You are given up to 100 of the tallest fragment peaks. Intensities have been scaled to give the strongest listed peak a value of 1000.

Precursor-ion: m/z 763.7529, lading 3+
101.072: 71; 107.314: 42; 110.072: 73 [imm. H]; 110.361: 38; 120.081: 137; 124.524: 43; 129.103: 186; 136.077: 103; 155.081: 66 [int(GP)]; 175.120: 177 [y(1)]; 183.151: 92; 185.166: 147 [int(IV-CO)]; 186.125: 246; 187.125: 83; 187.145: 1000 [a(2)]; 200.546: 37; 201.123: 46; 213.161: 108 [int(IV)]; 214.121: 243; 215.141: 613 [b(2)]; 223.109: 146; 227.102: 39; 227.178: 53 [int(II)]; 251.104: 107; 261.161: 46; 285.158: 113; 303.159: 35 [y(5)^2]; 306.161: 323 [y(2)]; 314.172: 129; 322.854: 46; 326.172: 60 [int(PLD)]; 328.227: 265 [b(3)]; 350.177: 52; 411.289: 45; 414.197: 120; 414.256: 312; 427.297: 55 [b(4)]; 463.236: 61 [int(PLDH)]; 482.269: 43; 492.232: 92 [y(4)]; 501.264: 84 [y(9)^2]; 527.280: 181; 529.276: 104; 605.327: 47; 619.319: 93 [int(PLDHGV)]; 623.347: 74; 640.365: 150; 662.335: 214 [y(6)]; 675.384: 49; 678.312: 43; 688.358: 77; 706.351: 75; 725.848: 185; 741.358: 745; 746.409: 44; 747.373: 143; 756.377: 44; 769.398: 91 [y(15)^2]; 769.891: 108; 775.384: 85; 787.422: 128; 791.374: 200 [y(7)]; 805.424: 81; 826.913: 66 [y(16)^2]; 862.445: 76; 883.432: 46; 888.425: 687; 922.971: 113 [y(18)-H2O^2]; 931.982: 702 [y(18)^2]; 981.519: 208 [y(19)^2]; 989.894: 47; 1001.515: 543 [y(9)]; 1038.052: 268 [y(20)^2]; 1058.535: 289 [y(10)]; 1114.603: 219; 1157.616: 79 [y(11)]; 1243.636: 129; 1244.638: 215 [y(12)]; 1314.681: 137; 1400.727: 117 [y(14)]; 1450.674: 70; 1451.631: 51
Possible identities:
  TIIVPLDHGVSVGPIEGIADMR (very high, 99%)
Mods: none
Formula: C101H169N27O31S
Calculated mass: 2288.2199 Da
Explained intensity: 50%
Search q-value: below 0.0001
Protein match: 2-amino-3,7-dideoxy-D-threo-hept-6-ulosonate synthase (C3Y92_08785, A0A4P6HK84)
Position in protein: 20-41
Apparently also in the isolation window: NVAELLFPDDPAAR/2 at m/z 764.39, with b(2) 214.121, b(3) 285.158, y(5) 529.276, y(7) 741.358, y(8) 888.425, y(10) 1114.603, y(11) 1243.636, y(12) 1314.681

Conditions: The protease used was trypsin. Fragmentation was carried out by HCD, with Orbitrap Exploris 480 as the instrument.